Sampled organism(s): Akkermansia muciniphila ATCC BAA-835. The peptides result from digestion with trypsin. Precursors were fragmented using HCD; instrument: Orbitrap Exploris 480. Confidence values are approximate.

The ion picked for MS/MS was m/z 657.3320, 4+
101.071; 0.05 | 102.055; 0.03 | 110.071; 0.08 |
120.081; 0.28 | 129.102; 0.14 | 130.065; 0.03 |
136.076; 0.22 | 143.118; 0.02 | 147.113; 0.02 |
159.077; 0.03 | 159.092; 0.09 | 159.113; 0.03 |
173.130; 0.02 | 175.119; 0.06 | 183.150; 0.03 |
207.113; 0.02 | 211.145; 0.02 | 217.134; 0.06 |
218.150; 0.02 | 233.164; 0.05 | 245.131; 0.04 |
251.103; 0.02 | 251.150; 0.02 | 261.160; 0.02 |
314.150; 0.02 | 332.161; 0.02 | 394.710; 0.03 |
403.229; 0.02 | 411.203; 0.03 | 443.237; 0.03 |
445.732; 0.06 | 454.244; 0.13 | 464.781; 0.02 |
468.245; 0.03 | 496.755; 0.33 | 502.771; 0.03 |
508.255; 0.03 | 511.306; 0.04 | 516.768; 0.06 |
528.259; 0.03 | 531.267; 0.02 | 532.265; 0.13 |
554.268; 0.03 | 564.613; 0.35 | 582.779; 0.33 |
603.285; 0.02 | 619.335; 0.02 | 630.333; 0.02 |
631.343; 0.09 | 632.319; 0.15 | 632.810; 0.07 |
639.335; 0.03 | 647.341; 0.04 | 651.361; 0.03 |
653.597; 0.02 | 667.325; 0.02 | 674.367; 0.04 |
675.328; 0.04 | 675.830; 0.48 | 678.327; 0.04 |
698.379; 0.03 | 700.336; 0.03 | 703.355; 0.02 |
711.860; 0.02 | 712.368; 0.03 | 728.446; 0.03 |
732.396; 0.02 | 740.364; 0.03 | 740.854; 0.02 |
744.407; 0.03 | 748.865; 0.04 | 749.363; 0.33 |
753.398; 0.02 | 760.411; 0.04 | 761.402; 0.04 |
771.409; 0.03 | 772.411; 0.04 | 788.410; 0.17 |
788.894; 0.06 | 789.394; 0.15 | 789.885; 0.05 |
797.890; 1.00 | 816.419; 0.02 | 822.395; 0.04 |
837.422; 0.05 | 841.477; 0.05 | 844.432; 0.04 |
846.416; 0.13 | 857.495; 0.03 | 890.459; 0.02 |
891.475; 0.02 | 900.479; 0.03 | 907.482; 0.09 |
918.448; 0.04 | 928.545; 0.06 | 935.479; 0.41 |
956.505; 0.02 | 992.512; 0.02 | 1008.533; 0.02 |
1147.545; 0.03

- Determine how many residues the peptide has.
  Length: 23 residues.

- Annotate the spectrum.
  101.071 [immonium Q]; 110.071 [immonium H]; 120.081 [immonium F]; 136.076 [immonium Y]; 159.077 [int TG]; 175.119 [y1]; 217.134 [int FP-CO]; 233.164 [a2]; 245.131 [int FP]; 251.150 [int LH]; 261.160 [b2]; 314.150 [int PFS-H2O]; 332.161 [int PFS]; 394.710 [b6^2]; 468.245 [b7^2]; 496.755 [y9^2]; 508.255 [b8-NH3^2]; 511.306 [b4]; 516.768 [b8^2]; 528.259 [int LHYN]; 531.267 [y5]; 532.265 [y15^3]; 554.268 [y10^2]; 564.613 [y16^3]; 582.779 [y11^2]; 632.319 [y12^2]; 674.367 [b5]; 675.830 [y13^2]; 678.327 [y6]; 740.364 [y14-H2O^2]; 740.854 [y14-NH3^2]; 749.363 [y14^2]; 760.411 [a6]; 788.410 [b6]; 789.394 [y21^3]; 797.890 [y15^2]; 846.416 [y16^2]; 907.482 [a7]; 918.448 [b7-NH3]; 935.479 [b7]; 992.512 [y9]

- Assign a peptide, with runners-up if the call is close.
  FILHYNFPPFSVGDTGRFGGQNR (confidence 0.99)

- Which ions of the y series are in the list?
  y1, y5, y6, y9, y10, y11, y12, y13, y14, y15, y16 and y21.